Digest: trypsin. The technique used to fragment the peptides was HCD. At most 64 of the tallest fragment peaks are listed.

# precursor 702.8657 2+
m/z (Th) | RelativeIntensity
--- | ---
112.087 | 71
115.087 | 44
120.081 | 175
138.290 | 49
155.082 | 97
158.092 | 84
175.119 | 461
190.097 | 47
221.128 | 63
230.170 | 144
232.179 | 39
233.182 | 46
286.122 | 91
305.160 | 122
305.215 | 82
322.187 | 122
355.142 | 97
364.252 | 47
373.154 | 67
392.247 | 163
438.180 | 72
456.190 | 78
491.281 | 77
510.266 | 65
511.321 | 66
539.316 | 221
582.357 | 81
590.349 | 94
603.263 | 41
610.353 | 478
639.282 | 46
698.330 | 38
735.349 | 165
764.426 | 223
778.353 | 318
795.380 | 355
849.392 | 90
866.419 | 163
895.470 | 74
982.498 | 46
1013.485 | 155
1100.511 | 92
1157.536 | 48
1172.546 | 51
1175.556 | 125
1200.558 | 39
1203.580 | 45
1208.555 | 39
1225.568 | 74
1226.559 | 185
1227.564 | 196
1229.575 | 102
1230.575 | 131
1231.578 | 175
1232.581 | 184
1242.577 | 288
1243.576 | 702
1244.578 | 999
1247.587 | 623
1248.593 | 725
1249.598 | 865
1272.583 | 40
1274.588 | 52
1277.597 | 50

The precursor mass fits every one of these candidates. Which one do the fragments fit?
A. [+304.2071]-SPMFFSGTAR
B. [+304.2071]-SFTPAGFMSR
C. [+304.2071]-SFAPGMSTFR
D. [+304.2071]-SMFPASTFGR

Final answer: C, [+304.2071]-SFAPGMSTFR.

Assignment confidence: very high, 99%
Matched peaks: 112.087 [imm(R-NH3)]; 120.081 [imm(F)]; 158.092 [y1-NH3]; 175.119 [y1]; 286.122 [internal PGM]; 305.160 [y2-NH3]; 305.215 [whole tag]; 322.187 [y2]; 364.252 [a1]; 373.154 [internal PGMS]; 392.247 [b1]; 510.266 [y4]; 511.321 [a2]; 539.316 [b2]; 582.357 [a3]; 610.353 [b3]; 698.330 [y6]; 764.426 [b5]; 778.353 [y7-NH3]; 795.380 [y7]; 849.392 [y8-NH3]; 866.419 [y8]; 895.470 [b6]; 982.498 [b7]; 1013.485 [y9]